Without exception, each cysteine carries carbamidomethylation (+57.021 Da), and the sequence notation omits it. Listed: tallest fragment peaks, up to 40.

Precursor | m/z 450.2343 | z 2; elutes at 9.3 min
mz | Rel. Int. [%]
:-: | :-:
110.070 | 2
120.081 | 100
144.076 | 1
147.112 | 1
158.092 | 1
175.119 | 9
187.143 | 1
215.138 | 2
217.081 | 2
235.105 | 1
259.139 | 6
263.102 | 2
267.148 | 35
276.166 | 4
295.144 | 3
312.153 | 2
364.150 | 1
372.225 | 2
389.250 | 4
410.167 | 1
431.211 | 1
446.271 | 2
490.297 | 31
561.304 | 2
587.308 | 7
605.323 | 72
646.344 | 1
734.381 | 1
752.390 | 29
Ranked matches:
1. FFDTITR	99%
Modified residues: none
Calculated monoisotopic mass: 898.4549 Da
Matched intensity: 97%
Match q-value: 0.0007
Neutral mass: 898.454 Da
Stretches of unproven order: none
Peaks accounted for: {"Imm-F": 120.081, "y1-17": 158.092, "y1": 175.119, "internal TI-28": 187.143, "internal TI": 215.138, "internal DT": 217.081, "internal FD-28": 235.105, "y2-17": 259.139, "internal FD": 263.102, "a2": 267.148, "y2": 276.166, "b2": 295.144, "internal FDT": 364.150, "y3-17": 372.225, "y3": 389.250, "b3": 410.167, "internal DTIT": 431.211, "y4": 490.297, "y5-18": 587.308, "y5": 605.323, "y6-18": 734.381, "y6": 752.390}

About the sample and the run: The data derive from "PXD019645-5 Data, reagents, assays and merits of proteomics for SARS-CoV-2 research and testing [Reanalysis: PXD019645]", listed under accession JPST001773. Enzyme: trypsin. The instrument was Orbitrap Fusion Lumos.